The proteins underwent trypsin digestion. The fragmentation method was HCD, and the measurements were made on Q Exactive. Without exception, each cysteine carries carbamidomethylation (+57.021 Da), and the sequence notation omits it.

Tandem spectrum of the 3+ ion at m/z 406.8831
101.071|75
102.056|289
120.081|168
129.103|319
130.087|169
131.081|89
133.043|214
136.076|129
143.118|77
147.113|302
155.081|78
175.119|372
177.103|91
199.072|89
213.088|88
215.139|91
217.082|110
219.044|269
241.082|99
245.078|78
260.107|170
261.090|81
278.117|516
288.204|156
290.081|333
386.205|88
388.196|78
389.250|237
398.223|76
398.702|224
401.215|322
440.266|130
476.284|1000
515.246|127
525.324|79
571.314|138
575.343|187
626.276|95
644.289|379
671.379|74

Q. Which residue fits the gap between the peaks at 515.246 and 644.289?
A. Observed 129.043, residue mass 129.043, matched to glutamate (E).

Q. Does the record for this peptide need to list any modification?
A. No reportable modification.

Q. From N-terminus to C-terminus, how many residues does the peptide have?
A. A total of 10 residues.

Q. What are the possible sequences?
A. KQEEEVSTLR (near certain)

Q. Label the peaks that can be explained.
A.
imm Q 101.07
imm E 102.06
y_1+ 175.12
y_2+ 288.20
b_3+ 386.21
y_3+ 389.25
y_4+ 476.28
b_4+ 515.25
b_5-H2O+ 626.28
b_5+ 644.29

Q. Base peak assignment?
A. The identity of the m/z 476.284 peak is y_4+: the last 4 residues (STLR), charge 1+.

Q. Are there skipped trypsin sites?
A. No cut occurred after K1, so the count is 1.